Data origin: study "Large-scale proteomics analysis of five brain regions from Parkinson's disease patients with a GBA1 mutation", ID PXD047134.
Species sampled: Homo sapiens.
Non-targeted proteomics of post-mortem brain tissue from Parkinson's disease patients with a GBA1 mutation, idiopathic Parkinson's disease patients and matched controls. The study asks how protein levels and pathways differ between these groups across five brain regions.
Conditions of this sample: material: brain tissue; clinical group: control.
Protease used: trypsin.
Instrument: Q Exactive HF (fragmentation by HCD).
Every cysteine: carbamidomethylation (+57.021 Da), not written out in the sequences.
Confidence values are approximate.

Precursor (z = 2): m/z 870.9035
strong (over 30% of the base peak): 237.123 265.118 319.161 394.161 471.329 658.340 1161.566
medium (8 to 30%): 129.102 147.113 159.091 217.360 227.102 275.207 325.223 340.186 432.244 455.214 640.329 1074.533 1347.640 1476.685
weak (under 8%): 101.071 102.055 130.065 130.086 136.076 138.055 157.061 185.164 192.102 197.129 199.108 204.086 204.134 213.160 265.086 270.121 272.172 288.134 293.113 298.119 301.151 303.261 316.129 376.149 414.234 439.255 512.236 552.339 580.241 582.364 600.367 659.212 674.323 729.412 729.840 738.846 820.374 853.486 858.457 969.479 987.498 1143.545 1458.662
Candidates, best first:
  TYEWSSEEEEPVKK [0.99]
Chemical formula: C77H113N17O29 | Calculated mass: 1739.7890 Da | Precursor mass error: +2.0 ppm | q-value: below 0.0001 | Source protein: Atlastin-1 (ATL1, Q8WXF7) | Location: 18-31 | Organism: Homo sapiens | Measured neutral mass: 1739.792 Da | Order taken from the database: P11-V12
Fragment matches:
237.123 a(2)+
265.118 b(2)+
1161.566 y(10)+
394.161 b(3)+
471.329 y(4)+
1074.533 y(9)+
1347.640 y(11)+
227.102 int. EP
455.214 int. EEPV
129.102 y(1)-H2O+
159.091 Imm-W
1476.685 y(12)+
275.207 y(2)+
325.223 int. PVK
147.113 y(1)+
729.840 y(12)-H2O++
136.076 Imm-Y
858.457 y(7)+
987.498 y(8)+
738.846 y(12)++
600.367 y(5)+
288.134 int. EW-CO
293.113 int. YE
580.241 b(4)+
729.412 y(6)+
674.323 y(11)++
130.086 y(1)-NH3+
298.119 int. EW-H2O
316.129 int. EW
102.055 Imm-E
199.108 int. EP-CO
969.479 y(8)-H2O+
1458.662 y(12)-H2O+
376.149 b(3)-H2O+
1143.545 y(10)-H2O+
582.364 y(5)-H2O+
197.129 int. PV
820.374 y(13)++